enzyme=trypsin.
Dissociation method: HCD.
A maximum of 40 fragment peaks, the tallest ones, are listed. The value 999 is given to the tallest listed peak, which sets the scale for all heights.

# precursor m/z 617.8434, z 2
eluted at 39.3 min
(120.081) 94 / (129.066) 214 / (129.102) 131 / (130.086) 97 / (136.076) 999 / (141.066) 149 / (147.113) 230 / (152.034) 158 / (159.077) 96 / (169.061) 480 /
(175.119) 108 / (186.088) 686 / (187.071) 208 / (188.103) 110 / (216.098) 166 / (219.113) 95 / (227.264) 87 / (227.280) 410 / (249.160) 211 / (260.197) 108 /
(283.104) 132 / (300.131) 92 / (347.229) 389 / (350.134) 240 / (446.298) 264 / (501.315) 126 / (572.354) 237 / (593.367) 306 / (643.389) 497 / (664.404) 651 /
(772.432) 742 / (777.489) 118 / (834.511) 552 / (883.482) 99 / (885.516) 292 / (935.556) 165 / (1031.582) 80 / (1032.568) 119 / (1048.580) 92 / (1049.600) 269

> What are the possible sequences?
GQNTGIAFVSLK - 0.99

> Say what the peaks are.
147.11: y1, 260.20: y2, 347.23: y3, 446.30: y4, 593.37: y5, 664.40: y6, 777.49: y7, 834.51: y8, 935.56: y9, 1049.60: y10, 186.09: b2, 300.13: b3, 129.10: y1-18, 130.09: y1-17, 1031.58: y10-18, 1032.57: y10-17, 169.06: b2-17, 283.10: b3-17, 141.07: int TG-18, 159.08: int TG, 188.10: int NT-28, 216.10: int NT, 219.11: int AF, 120.08: imm F
Further peaks fit a co-eluting peptide: GEYIEAAVNLR, 2+, precursor 617.83. Ions: 175.12: y1, 187.07: b2, 350.13: b3, 501.32: y4, 572.35: y5, 643.39: y6, 772.43: y7, 885.52: y8, 1048.58: y9